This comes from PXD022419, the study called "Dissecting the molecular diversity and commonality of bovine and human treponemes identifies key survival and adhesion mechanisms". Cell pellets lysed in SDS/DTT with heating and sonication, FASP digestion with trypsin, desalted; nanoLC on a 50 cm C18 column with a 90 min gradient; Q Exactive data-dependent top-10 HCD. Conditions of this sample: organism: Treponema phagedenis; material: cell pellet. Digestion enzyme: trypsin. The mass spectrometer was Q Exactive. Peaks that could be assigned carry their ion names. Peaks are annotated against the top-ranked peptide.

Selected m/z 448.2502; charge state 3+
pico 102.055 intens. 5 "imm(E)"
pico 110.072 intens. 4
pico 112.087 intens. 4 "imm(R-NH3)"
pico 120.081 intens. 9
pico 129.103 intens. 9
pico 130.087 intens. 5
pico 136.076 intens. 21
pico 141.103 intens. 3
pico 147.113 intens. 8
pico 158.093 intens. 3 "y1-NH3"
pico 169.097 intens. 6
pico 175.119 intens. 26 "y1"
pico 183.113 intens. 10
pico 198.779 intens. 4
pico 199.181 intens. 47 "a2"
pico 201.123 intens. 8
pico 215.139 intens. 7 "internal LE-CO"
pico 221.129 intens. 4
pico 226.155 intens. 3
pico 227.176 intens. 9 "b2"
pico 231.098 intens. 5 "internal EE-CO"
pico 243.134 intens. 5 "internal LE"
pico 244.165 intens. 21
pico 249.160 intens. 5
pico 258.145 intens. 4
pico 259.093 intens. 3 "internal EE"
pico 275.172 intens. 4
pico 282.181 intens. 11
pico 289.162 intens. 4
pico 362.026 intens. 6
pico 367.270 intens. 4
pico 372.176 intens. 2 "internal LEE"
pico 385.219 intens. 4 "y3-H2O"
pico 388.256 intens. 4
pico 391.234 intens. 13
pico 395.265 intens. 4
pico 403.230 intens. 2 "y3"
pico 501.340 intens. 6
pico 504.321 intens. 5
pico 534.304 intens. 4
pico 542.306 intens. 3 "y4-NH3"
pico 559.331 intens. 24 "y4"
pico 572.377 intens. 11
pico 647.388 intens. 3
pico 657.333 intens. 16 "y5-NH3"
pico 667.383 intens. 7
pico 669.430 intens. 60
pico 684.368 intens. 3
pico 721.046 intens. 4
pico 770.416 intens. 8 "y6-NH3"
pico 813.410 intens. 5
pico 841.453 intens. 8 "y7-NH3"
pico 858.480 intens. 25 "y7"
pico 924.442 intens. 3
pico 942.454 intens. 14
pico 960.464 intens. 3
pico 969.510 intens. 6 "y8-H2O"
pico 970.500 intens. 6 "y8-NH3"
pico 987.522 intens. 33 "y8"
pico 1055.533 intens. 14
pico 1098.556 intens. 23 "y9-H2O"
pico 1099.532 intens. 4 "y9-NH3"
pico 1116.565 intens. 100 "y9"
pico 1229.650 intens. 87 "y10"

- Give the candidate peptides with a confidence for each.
  ILEEALDRLDR 0.99
Probably mixed in: LIPALLQK, charge 2, m/z 448.30; its peaks: y1 147.113, y2 275.172, y3 388.256, b4 395.265, y4 501.340, y5 572.377, y6 669.430